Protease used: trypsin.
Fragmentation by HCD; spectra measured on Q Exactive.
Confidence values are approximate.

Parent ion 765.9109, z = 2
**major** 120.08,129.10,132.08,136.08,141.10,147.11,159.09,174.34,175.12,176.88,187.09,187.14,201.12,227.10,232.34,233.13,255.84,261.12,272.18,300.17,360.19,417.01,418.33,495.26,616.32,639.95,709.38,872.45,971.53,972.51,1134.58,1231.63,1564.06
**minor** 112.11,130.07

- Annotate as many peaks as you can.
  F immonium 120.08; y1-H2O 129.10; Y immonium 136.08; y1 147.11; W immonium 159.09; PY-CO internal 233.13; PY internal 261.12; a2 272.18; b2 300.17; PYV internal 360.19; y4 495.26; y10++ 616.32; y6 709.38; y7 872.45; y8 971.53; y9 1134.58; y10 1231.63

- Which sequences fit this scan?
  IWPYVYTLFSNK, probability 99%